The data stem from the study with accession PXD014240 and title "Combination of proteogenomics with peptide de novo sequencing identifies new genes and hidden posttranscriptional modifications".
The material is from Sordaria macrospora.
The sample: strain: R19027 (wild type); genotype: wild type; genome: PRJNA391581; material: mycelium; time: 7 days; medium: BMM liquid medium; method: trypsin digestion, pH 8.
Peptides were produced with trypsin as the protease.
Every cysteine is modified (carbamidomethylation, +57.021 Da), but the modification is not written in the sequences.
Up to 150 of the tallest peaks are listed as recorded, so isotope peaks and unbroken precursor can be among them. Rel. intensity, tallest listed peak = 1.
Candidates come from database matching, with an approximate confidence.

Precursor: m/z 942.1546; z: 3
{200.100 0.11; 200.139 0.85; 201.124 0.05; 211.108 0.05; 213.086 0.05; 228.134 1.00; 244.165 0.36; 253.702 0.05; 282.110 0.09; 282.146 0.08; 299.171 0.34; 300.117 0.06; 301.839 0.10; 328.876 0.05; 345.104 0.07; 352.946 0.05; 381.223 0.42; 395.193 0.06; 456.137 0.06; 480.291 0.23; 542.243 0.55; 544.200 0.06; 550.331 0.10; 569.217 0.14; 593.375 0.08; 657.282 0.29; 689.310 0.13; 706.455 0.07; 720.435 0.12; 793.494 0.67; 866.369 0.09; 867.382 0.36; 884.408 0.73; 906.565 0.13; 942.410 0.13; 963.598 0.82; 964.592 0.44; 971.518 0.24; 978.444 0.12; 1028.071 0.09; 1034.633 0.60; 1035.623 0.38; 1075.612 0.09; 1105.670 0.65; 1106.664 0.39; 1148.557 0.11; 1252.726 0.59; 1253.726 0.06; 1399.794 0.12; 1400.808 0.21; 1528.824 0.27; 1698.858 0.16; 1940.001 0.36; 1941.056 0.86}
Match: NLAQDDNIPDSLEFFAAGLSLIVHPK
Probability: 99%
Formula: C128H198N32O40 | Precursor mass error: -0.8 ppm | Source protein: coproporphyrinogen oxidase (SMACR_02306, A0A8S8ZYG4) | Observed mass: 2823.442 Da
Peak annotations: 244.165 -> y2, 381.223 -> y3, 480.291 -> y4, 593.375 -> y5, 706.455 -> y6, 793.494 -> y7, 906.565 -> y8, 963.598 -> y9, 1034.633 -> y10, 1105.670 -> y11, 1252.726 -> y12, 1399.794 -> y13, 1941.056 -> y18, 228.134 -> b2, 299.171 -> b3, 657.282 -> b6, 884.408 -> b8, 211.108 -> b2-NH3, 282.146 -> b3-NH3, 867.382 -> b8-NH3, 200.139 -> a2, 201.124 -> int SL, 213.086 -> int PD, 282.110 -> int PDS-H2O, 300.117 -> int PDS, 345.104 -> int DDN, 542.243 -> int PDSLE, 689.310 -> int PDSLEF, 1106.664 -> y11 M+1, 1253.726 -> y12 M+1